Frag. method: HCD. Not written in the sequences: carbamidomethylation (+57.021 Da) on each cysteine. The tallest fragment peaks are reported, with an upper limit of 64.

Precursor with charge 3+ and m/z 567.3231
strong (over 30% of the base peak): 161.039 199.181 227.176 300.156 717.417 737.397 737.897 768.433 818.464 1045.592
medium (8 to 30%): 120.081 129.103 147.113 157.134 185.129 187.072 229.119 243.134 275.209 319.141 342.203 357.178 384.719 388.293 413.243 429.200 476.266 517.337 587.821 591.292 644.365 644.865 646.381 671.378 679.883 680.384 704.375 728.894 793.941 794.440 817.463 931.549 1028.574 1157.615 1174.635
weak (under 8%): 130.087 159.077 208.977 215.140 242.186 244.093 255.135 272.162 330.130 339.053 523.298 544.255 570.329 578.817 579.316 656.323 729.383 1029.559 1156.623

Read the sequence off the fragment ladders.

Precursor (3+) at m/z 567.3231: neutral mass 1698.947 Da.

y series read C-terminus first; origin at water plus a proton (19.018):
y1 147.113: +128.095 = K
y2 275.209: +128.096 = K
y3 388.293: +113.084 = L/I
y4 517.337: +129.044 = E
y5 646.381: +129.044 = E
y6 717.417: +71.036 = A
y7 818.464: +101.047 = T
y8 931.549: +113.085 = L/I
y9 1045.592: +114.043 = N
y10 1174.635: +129.043 = E
Remaining mass between the last y ion and MH+: 525.32 = an unassigned stretch

Starting from a proton (1.007), the b series reads from the N-terminus:
b2 227.176: +226.169 = perhaps L/I + L/I
b3 342.203: +115.027 = D
b4 413.243: +71.040 = A

Across the two ladders, b 413.243 to the complement of y 1174.635: 113.08 = L/I

Combined: <gap 226.169>DALENLTAEELKK. These steps give only the mass of each gap. Leu and Ile weigh the same, so both are written L.

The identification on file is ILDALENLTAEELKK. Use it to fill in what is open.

226.169 = IL (calculated 226.168)
The whole peptide comes to 1698.940 Da, against 1698.947 measured.

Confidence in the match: very strong, 99%
Assigned peaks:
129.10  y1-H2O
130.09  y1-NH3
147.11  y1
157.13  AL-CO internal
159.08  DA-CO internal
185.13  AL internal
187.07  DA internal
199.18  a2
215.14  LT internal
227.18  b2
229.12  LD internal
242.19  LK internal
243.13  LE internal
244.09  EN internal
275.21  y2
300.16  LDA internal
330.13  AEE internal
342.20  b3
357.18  LEN internal
388.29  y3
413.24  b4
429.20  DALE internal
517.34  y4
523.30  y9++
578.82  y10-H2O++
579.32  y10-H2O++ 13C
587.82  y10++
644.37  y11++
644.87  y11++ 13C
646.38  y5
679.88  y12++
680.38  y12++ 13C
717.42  y6
737.40  y13++
737.90  y13++ 13C
793.94  y14++
794.44  y14++ 13C
818.46  y7
931.55  y8
1028.57  y9-NH3
1045.59  y9
1156.62  y10-H2O
1157.62  y10-NH3
1174.64  y10